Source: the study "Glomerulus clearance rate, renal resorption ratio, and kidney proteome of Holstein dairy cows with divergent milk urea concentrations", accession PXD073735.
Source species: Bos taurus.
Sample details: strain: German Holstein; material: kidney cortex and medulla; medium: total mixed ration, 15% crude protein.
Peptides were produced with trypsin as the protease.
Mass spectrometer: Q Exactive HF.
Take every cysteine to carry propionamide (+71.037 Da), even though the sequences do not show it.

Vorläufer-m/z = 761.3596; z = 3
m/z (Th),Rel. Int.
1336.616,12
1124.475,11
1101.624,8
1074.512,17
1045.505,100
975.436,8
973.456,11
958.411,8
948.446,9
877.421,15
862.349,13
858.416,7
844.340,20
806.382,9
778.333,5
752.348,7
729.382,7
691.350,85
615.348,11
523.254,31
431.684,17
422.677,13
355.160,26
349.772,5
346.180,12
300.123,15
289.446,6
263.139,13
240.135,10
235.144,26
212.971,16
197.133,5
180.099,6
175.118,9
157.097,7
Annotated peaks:
  1045.505 y11
  691.350 y7
  523.254 y11^2+
  235.144 a2
  355.160 internal-PAAD
  877.421 y9
  263.139 b2
  346.180 y4
  1124.475 b12
  240.135 internal-PAA
  806.382 y8
  948.446 y10
  175.118 y1
Top hit: YVPGSSSGSSNTLPAADPFTGGGR
Confidence: probable
Mods: none
Molecular formula: C97H148N28O36
Explained intensity: 61%
Bonds covered: 9 of 23
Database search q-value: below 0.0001
From protein: Phospholipase A-2-activating protein (PLAA, A7Z055)
Protein positions: 477-500